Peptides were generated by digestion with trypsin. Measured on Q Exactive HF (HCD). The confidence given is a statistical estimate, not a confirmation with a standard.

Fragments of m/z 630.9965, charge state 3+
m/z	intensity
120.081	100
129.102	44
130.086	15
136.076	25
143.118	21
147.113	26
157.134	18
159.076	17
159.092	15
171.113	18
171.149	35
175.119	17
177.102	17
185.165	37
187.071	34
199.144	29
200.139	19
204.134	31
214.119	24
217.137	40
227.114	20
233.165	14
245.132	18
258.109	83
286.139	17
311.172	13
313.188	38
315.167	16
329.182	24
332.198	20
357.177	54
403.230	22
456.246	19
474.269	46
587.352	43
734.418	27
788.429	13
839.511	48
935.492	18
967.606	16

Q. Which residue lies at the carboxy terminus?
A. K = lysine.

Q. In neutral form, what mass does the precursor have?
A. 1889.968 Da [(m/z − 1.00728) × 3].

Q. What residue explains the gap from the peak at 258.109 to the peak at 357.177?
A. Difference 99.068, in line with valine (V) (residue mass 99.068).

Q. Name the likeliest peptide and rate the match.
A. {"ADAVVIGGGMANTFLAAQGK": 0.99}

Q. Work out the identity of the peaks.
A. 120.081 (F immonium), 129.102 (y1-H2O), 130.086 (y1-NH3), 143.118 (internal AV-CO), 147.113 (y1), 159.076 (a2), 171.113 (internal AV), 171.149 (internal VV-CO), 187.071 (b2), 199.144 (internal VV), 204.134 (y2), 258.109 (b3), 286.139 (internal DAV), 315.167 (y3-NH3), 329.182 (a4), 332.198 (internal FLA), 357.177 (b4), 403.230 (y4), 456.246 (b5), 474.269 (y5), 587.352 (y6), 734.418 (y7)

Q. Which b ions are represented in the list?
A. b2, b3, b4 and b5.